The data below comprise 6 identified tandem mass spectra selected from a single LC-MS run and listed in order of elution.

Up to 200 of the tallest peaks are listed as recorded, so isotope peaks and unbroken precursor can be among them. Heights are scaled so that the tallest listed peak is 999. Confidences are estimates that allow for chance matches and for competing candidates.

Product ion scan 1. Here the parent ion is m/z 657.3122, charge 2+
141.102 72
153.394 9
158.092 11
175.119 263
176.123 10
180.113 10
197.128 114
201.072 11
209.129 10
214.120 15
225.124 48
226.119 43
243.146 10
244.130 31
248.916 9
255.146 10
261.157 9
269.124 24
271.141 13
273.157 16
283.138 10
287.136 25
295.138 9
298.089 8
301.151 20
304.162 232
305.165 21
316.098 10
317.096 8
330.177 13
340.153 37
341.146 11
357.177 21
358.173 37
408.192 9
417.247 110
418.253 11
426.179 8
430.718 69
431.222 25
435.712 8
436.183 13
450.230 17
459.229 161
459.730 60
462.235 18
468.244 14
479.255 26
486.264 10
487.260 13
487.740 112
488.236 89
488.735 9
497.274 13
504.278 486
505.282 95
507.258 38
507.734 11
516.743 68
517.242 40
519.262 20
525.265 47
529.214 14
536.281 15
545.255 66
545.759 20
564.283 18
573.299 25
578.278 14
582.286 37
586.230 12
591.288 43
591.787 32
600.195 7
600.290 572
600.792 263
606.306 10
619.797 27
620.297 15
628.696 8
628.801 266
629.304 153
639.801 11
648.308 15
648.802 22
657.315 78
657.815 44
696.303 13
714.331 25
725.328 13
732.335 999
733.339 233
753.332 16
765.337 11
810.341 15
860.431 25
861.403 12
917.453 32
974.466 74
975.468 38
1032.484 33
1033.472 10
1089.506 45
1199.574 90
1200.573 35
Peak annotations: y1-NH3 = 158.092, y1 = 175.119, y1 13C = 176.123, a2 = 197.128, b2 = 225.124, y4-NH3^2+ = 244.130, b4-NH3^2+ = 283.138, y2-NH3 = 287.136, y2 = 304.162, y2 13C = 305.165, internal-C[+125.0477]S = 316.098, internal-DK[+114.0429]-CO = 330.177, b3 = 340.153, internal-DK[+114.0429] = 358.173, y3 = 417.247, y3 13C = 418.253, y4-H2O = 486.264, y4-NH3 = 487.260, y6^2+ = 487.740, y4 = 504.278, y4 13C = 505.282, y7^2+ = 545.255, y7^2+ 13C = 545.759, b4-H2O = 564.283, b4 = 582.286, internal-DK[+114.0429]C[+125.0477] = 586.230, precursor-H2O^2+ = 648.308, precursor-NH3^2+ = 648.802, precursor^2+ = 657.315, precursor^2+ 13C = 657.815, y5-H2O = 714.331, y5 = 732.335, y5 13C = 733.339, b5 = 810.341, y6 = 974.466, y6 13C = 975.468, y7 = 1089.506
Leading candidate: [-17.0265]-QLDK[+114.0429]C[+125.0477]SIER (0.90)

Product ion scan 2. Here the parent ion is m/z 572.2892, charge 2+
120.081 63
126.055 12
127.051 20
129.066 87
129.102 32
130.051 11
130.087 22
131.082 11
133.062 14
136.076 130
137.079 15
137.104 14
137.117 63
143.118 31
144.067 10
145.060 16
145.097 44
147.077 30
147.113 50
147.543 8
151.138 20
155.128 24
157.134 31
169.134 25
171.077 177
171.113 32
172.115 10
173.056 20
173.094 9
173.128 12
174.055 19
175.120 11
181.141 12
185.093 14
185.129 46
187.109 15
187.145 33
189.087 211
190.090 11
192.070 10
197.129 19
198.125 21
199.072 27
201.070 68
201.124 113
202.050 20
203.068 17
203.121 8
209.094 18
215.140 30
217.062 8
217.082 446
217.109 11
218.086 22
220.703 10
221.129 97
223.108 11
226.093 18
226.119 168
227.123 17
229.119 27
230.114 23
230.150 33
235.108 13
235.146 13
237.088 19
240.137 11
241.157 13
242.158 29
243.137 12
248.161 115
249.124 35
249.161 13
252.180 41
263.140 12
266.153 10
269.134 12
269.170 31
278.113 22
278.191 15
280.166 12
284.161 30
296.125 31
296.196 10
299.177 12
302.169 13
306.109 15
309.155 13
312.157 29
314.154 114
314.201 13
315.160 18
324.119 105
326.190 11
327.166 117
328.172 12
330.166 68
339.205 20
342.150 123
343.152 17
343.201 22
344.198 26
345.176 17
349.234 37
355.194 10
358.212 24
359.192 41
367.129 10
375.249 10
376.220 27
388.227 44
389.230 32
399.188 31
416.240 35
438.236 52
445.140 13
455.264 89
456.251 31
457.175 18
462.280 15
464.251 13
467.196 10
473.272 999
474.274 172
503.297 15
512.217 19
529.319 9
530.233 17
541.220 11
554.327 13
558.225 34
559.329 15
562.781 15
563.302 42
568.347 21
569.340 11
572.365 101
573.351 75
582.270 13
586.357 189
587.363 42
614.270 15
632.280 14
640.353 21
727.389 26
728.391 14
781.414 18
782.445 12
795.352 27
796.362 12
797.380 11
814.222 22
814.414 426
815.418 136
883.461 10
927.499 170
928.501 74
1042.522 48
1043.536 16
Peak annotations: y1-H2O = 129.102, y1-NH3 = 130.087, y1 = 147.113, a2 = 189.087, a2 13C = 190.090, internal-PQ-CO = 198.125, b2-H2O = 199.072, internal-DI-CO = 201.124, b2 = 217.082, b2 13C = 218.086, internal-PQ = 226.119, internal-PQ 13C = 227.123, internal-DI = 229.119, internal-QT = 230.114, y2-H2O = 230.150, y2 = 248.161, a3 = 302.169, internal-PQT-H2O = 309.155, b3-H2O = 312.157, internal-IC[+125.0477]-CO = 314.154, internal-IC[+125.0477]-CO 13C = 315.160, internal-PQT = 327.166, internal-PQT 13C = 328.172, b3 = 330.166, internal-IPQ = 339.205, internal-IC[+125.0477] = 342.150, internal-IC[+125.0477] 13C = 343.152, y3-H2O = 358.212, y3-NH3 = 359.192, y3 = 376.220, y4-H2O = 455.264, y4-NH3 = 456.251, internal-DIC[+125.0477] = 457.175, y7^2+ = 464.251, y4 = 473.272, y4 13C = 474.274, a4 = 530.233, b4 = 558.225, y5-H2O = 568.347, y5 = 586.357, y5 13C = 587.363, y6 = 814.414, y6 13C = 815.418, y7 = 927.499, y7 13C = 928.501, y8 = 1042.522
Leading candidate: TDIC[+125.0477]IPQTK (0.90)

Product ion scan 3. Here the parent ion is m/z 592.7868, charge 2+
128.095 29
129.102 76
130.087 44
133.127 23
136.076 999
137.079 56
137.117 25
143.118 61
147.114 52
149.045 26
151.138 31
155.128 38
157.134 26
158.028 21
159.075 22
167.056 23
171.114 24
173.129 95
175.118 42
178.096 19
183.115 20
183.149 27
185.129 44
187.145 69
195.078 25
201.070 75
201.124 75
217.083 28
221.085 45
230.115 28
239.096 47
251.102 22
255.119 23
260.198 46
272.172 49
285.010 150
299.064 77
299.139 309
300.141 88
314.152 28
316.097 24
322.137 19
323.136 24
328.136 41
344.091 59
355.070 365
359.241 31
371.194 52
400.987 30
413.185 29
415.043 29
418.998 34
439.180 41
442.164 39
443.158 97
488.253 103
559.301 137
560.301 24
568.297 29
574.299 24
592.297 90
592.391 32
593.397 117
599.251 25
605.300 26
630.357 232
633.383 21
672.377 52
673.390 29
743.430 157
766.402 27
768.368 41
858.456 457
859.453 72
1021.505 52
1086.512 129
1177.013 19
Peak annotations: y1-H2O = 129.102, y1-NH3 = 130.087, imm Y = 136.076, imm Y 13C = 137.079, y1 = 147.114, internal-AI-CO = 157.134, internal-AI = 185.129, y2 = 260.198, a2 = 299.139, a2 13C = 300.141, internal-DAIA = 371.194, internal-IAC[+125.0477] = 413.185, b3 = 442.164, y3 = 488.253, y4 = 559.301, y4 13C = 560.301, y5 = 672.377, y6 = 743.430, y7 = 858.456, y7 13C = 859.453, y8 = 1021.505
Leading candidate: YYDAIAC[+125.0477]LK (0.90)

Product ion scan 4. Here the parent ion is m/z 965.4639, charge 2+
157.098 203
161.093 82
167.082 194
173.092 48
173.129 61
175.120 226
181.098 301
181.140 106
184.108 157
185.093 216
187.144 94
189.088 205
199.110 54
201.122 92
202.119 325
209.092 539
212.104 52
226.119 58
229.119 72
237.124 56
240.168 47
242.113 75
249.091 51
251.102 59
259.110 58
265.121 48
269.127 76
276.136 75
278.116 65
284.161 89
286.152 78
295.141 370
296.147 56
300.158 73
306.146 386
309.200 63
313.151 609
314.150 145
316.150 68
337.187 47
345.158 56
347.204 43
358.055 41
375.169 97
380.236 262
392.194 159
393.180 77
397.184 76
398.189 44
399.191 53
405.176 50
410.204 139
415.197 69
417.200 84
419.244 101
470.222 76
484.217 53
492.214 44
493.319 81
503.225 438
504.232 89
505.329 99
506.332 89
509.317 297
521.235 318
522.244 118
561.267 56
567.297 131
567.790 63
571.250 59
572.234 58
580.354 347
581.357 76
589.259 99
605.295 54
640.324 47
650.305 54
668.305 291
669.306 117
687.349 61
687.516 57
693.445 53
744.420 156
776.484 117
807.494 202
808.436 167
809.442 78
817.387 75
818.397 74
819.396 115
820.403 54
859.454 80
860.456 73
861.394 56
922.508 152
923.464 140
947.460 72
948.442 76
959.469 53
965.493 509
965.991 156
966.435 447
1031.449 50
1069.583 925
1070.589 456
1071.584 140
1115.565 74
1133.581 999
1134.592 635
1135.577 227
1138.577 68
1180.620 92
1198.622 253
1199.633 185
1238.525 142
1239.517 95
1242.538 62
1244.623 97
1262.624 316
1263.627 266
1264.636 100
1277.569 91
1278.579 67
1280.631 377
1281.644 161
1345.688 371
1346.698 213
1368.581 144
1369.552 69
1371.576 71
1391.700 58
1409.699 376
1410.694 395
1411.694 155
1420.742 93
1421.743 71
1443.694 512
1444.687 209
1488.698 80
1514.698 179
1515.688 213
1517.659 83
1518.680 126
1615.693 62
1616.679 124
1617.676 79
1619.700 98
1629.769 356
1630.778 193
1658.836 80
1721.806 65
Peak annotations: y1 = 175.120, a2 = 181.098, b2 = 209.092, internal-PSQ-H2O = 295.141, internal-PSQ-H2O 13C = 296.147, b3 = 306.146, internal-PSQ = 313.151, b4-H2O = 375.169, b4 = 393.180, internal-QFE = 405.176, internal-PPSQ = 410.204, y3 = 419.244, b5-H2O = 503.225, b5-H2O 13C = 504.232, b5 = 521.235, y8^2+ = 567.297, internal-PSQFE = 589.259, b6-H2O = 650.305, b6 = 668.305, b6 13C = 669.306, y5-CH4SO = 744.420, y8-CH4SO = 1069.583, y8-CH4SO 13C = 1070.589, y8-CH4SO 13C2 = 1071.584, y8-H2O = 1115.565, y8 = 1133.581, y8 13C = 1134.592, y9-CH4SO = 1198.622, y9-CH4SO 13C = 1199.633, y9-H2O = 1244.623, y9 = 1262.624, y9 13C = 1263.627, y9 13C2 = 1264.636, y10-CH4SO = 1345.688, y10-CH4SO 13C = 1346.698, y10-H2O = 1391.700, y10 = 1409.699, y10 13C = 1410.694, y10 13C2 = 1411.694
Leading candidate: [-17.0265]-QPPSQFEPLDM[+15.9949]K[+114.0429]LMR (0.95)

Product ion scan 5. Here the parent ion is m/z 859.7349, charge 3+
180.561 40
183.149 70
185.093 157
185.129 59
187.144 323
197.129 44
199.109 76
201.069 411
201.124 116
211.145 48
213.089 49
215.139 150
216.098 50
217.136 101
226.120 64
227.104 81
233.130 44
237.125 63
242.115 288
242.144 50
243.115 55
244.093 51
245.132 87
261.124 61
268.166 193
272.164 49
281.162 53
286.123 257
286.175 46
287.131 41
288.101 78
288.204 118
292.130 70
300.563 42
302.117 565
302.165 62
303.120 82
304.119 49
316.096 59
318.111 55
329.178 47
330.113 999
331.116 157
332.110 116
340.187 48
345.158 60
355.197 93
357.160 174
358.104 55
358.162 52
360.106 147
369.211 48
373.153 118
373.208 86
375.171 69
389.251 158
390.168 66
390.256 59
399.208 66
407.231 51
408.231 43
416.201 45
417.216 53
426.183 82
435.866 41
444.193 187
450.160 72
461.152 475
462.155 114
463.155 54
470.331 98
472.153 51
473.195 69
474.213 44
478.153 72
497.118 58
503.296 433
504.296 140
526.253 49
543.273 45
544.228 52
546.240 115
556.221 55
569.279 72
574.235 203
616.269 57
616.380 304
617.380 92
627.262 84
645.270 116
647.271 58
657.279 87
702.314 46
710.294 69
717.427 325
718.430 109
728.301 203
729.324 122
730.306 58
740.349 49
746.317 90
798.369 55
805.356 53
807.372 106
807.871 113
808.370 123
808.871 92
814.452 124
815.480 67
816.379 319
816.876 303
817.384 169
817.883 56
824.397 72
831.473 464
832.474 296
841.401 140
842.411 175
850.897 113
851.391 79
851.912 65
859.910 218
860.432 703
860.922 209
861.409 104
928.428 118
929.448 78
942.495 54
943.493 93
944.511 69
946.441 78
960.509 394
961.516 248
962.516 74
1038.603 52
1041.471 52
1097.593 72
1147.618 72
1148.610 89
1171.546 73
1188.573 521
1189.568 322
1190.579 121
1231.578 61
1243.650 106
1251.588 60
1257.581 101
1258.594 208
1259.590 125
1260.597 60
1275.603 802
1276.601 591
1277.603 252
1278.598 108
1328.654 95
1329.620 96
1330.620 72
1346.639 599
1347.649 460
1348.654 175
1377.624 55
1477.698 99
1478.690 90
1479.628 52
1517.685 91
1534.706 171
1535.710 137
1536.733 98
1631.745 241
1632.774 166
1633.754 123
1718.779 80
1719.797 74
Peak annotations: internal-SP = 185.093, internal-IA = 185.129, internal-TI-CO = 187.144, internal-TI-H2O = 197.129, internal-IS = 201.124, internal-TI = 215.139, internal-NT = 216.098, internal-MI-CO = 217.136, internal-SPG = 242.115, internal-SPG 13C = 243.115, internal-EN = 244.093, internal-MI = 245.132, internal-IAT-H2O = 268.166, internal-PGM = 286.123, internal-IAT = 286.175, internal-SC[+125.0477]-CO = 288.101, y2 = 288.204, a2 = 302.117, a2 13C = 303.120, internal-SC[+125.0477] = 316.096, b2 = 330.113, b2 13C = 331.116, internal-C[+125.0477]M-CO = 332.110, internal-ISPG = 355.197, internal-PGMA = 357.160, internal-PGMA 13C = 358.162, internal-C[+125.0477]M = 360.106, internal-SPGM = 373.153, internal-ATIS = 373.208, y3 = 389.251, y3 13C = 390.256, y7-H2O^2+ = 407.231, internal-MIAT = 417.216, internal-PGMAS = 444.193, b3 = 461.152, b3 13C = 462.155, b3 13C2 = 463.155, internal-C[+125.0477]EN = 472.153, y4 = 503.296, y4 13C = 504.296, internal-C[+125.0477]MIA = 544.228, a4 = 546.240, b4-H2O = 556.221, b4 = 574.235, y5 = 616.380, y5 13C = 617.380, b5-H2O = 627.262, b5 = 645.270, y6 = 717.427, y6 13C = 718.430, b6-H2O = 728.301, b6 = 746.317, y14-H2O^2+ = 807.372, y14-H2O^2+ 13C = 807.871, y14-H2O^2+ 13C2 = 808.370, y14-H2O^2+ 13C3 = 808.871, y7-NH3 = 814.452, y14^2+ = 816.379, y14^2+ 13C = 816.876, y14^2+ 13C2 = 817.384, y14^2+ 13C3 = 817.883, y7 = 831.473, y7 13C = 832.474, b7-H2O = 841.401, y15-H2O^2+ = 850.897, b8-H2O = 928.428, y8-H2O = 942.495, y8-NH3 = 943.493, b8 = 946.441, y8 = 960.509, y8 13C = 961.516, y8 13C2 = 962.516, y9-NH3 = 1171.546, y9 = 1188.573, y9 13C = 1189.568, y9 13C2 = 1190.579, y10-H2O = 1257.581, y10-NH3 = 1258.594, y10-NH3 13C = 1259.590, y10-NH3 13C2 = 1260.597, y10 = 1275.603, y10 13C = 1276.601, y10 13C2 = 1277.603, y10 13C3 = 1278.598, y11-NH3 = 1329.620, y11-NH3 13C = 1330.620, y11 = 1346.639, y11 13C = 1347.649, y11 13C2 = 1348.654, y12 = 1477.698, y12 13C = 1478.690, y13-NH3 = 1517.685, y13 = 1534.706, y13 13C = 1535.710, y14 = 1631.745, y15 = 1718.779
Leading candidate: TC[+125.0477]MIATISPGMASC[+125.0477]ENTLNTLR (0.90)

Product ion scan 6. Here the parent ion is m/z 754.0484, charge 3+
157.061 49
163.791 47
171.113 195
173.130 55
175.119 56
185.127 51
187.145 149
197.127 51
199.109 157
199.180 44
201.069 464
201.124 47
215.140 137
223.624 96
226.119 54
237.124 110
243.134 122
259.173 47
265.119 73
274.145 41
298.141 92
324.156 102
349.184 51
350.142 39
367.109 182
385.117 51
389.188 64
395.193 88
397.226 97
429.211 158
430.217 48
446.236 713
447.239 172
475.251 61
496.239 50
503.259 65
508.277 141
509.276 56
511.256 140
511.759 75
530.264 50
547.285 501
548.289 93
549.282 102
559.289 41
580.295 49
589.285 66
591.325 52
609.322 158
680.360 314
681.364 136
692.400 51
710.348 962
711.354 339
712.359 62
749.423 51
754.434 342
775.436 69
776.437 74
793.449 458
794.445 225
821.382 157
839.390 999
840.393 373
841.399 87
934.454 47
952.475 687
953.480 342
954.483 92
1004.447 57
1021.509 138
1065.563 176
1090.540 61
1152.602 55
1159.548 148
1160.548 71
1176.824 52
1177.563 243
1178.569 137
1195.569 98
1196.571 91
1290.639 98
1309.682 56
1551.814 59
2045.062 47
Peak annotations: a2 = 171.113, internal-SL-CO = 173.130, y1 = 175.119, b2 = 199.109, internal-SL = 201.124, internal-LE-CO = 215.140, y4^2+ = 223.624, internal-YT-CO = 237.124, internal-LE = 243.134, internal-YT = 265.119, y5^2+ = 274.145, internal-PEA = 298.141, internal-PPE = 324.156, y3 = 349.184, internal-PPEA = 395.193, y4-NH3 = 429.211, y4-NH3 13C = 430.217, y4 = 446.236, y4 13C = 447.239, b5 = 496.239, internal-PPEAI = 508.277, internal-PPEAI 13C = 509.276, y5-NH3 = 530.264, y5 = 547.285, y5 13C = 548.289, b6-H2O = 591.325, b6 = 609.322, b7 = 680.360, b7 13C = 681.364, y6 = 710.348, y6 13C = 711.354, y6 13C2 = 712.359, b8-H2O = 775.436, b8 = 793.449, b8 13C = 794.445, y7-H2O = 821.382, y7 = 839.390, y7 13C = 840.393, y7 13C2 = 841.399, y8-H2O = 934.454, y8 = 952.475, y8 13C = 953.480, y8 13C2 = 954.483, b9 = 1021.509, y9 = 1065.563, b10-H2O = 1090.540, y10 = 1152.602, b11-H2O = 1177.563, b11-H2O 13C = 1178.569, b11 = 1195.569, b11 13C = 1196.571, b12-H2O = 1290.639
Leading candidate: TPPEAIALC[+125.0477]SSLLEYTPSSR (0.90)

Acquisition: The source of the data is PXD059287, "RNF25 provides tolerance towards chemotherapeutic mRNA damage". The sample was taken from Homo sapiens. Recorded for this sample: strain: HAP1; material: cells; dose: 5 µM; time: 4 hours; extract: diGly (ubiquitin remnant) peptide enrichment. Enzyme used for proteolysis: trypsin. For these measurements the instrument was Q Exactive Plus and fragmentation was done by HCD.